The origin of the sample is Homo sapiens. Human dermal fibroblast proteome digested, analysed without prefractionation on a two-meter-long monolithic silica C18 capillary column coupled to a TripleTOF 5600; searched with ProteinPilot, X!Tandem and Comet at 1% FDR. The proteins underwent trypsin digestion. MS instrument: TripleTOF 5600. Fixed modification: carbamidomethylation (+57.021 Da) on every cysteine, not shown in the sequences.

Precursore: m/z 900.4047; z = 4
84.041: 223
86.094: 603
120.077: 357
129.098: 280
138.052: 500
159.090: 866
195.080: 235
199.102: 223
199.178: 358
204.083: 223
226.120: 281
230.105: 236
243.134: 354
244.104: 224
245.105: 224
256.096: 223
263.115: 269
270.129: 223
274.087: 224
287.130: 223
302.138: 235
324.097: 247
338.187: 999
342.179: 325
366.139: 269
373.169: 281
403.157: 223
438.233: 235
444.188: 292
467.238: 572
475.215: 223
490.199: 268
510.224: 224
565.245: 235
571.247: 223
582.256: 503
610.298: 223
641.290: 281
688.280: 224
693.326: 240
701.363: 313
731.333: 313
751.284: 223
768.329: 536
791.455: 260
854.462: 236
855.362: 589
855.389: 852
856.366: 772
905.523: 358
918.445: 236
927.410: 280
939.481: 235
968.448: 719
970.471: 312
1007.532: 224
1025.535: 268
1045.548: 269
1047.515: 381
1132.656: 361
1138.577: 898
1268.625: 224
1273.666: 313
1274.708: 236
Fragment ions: 338.19 -> y2, 582.26 -> y4, 768.33 -> y5, 855.36 -> y6, 968.45 -> y7, 342.18 -> b5^2, 444.19 -> WQE internal, 86.09 -> imm(L/I), 159.09 -> imm(W)
Candidate: KYIYDNVENQWQEFDMNQDGLISWDEYR
How sure: about even
Measured neutral mass: 3597.590 Da